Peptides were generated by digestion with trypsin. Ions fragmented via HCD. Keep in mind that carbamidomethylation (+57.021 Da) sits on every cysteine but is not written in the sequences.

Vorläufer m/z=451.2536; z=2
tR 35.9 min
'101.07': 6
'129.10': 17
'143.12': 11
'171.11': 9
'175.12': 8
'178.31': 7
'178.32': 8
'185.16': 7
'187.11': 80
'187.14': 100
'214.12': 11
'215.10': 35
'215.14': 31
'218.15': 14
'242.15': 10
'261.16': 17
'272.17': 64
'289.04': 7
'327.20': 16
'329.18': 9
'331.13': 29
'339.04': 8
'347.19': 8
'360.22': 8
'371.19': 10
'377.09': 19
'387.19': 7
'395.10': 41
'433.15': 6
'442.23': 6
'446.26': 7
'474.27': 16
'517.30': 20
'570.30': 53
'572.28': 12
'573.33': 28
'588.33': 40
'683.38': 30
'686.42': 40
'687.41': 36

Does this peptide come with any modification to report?
No, nothing to report.

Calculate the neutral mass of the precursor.
Neutral mass = 2 × (m/z − 1.00728) = 900.493 Da.

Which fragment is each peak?
y_2 +AK 218.15, y_3 +E 347.19, y_4 +V 446.26, y_5 +A 517.30, y_6 +A 588.33, y_7 +V 687.41, b_2 +DV 215.10, y_1-H2O 129.10, y_3-H2O 329.18, a_2 187.11, int(VAA) 242.15, int(AAVE) 371.19

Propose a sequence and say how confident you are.
DVVAAVEAK - 0.99

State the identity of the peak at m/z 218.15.
The peak at m/z 218.15 is y_2: the last 2 residues (AK), charge 1+.

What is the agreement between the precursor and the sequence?
The expected m/z is 451.2531, making the error +1.1 ppm.